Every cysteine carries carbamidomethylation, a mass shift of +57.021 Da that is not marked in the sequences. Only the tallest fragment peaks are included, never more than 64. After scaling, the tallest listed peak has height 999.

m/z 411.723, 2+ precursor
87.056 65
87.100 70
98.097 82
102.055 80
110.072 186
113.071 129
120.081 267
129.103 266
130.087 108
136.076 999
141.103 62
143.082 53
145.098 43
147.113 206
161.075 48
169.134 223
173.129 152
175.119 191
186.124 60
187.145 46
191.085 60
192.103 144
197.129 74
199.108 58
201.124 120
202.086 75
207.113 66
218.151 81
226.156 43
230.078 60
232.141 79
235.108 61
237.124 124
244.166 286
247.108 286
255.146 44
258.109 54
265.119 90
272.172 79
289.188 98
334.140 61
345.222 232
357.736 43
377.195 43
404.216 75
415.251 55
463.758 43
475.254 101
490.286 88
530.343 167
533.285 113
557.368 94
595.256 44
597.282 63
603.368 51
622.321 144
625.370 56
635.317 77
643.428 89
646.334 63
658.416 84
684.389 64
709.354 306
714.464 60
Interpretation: ISFADAAK, near certain, 99%
Calculated mass: 821.4283 Da
Backbone bonds with an ion: 7 of 7
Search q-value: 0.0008
Measured neutral mass: 821.431 Da
Residues whose order the peaks leave open: none
Matched peaks:
147.11  y1 +K
218.15  y2 +A
289.19  y3 +A
404.22  y4 +D
475.25  y5 +A
622.32  y6 +F
709.35  y7 +S
201.12  b2 +IS
129.10  y1-H2O
130.09  y1-NH3
173.13  a2
258.11  internal-ADA
334.14  internal-FAD
120.08  F immonium

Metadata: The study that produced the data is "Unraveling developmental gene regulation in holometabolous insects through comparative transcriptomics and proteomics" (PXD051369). Derived from Bombyx mori. Experimental condition: material: whole animal; time: pupa, day 3 post-pupation; stage: pupa. Digestion protease: trypsin. Note that the data were acquired on Orbitrap Exploris 480 with HCD fragmentation.